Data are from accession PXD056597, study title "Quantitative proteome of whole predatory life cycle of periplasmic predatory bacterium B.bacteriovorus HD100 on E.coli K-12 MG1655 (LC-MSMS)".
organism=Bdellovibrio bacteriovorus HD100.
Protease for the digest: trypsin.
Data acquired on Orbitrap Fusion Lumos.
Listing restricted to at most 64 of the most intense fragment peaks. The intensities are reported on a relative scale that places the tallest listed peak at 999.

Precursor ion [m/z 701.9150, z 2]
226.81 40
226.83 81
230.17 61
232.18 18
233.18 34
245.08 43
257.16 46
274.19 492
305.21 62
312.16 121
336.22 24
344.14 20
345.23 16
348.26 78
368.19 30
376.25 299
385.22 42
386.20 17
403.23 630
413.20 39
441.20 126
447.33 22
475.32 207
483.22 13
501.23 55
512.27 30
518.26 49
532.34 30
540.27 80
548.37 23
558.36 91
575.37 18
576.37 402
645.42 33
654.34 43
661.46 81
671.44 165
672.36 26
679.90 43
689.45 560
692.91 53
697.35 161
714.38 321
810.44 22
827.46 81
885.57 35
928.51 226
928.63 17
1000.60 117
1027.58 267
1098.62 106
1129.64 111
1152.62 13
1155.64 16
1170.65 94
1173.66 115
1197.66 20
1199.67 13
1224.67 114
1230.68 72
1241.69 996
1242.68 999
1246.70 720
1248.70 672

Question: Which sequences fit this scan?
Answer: {"[+304.2071]-AVTIPVDEVR": "99%"}

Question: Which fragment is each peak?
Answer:
  245.08 internal DE
  257.16 y2-NH3+
  274.19 y2+
  305.21 intact tag
  312.16 internal PVD
  344.14 internal VDE
  348.26 a1+
  376.25 b1+
  385.22 y3-H2O+
  386.20 y3-NH3+
  403.23 y3+
  441.20 internal PVDE
  447.33 a2+
  475.32 b2+
  501.23 y4-NH3+
  518.26 y4+
  540.27 internal PVDEV
  548.37 a3+
  558.36 b3-H2O+
  576.37 b3+
  661.46 a4+
  671.44 b4-H2O+
  689.45 b4+
  692.91 p-H2O++
  697.35 y6-NH3+
  714.38 y6+
  810.44 y7-NH3+
  827.46 y7+
  885.57 b6+
  928.51 y8+
  1000.60 b7+
  1027.58 y9+
  1129.64 b8+

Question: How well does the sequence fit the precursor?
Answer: Calculated m/z: 701.9149; error: +0.2 ppm.

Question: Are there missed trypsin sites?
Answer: None were missed.

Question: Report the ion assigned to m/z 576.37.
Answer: m/z 576.37 = b3+; the first 3 residues (AVT), charge 1+.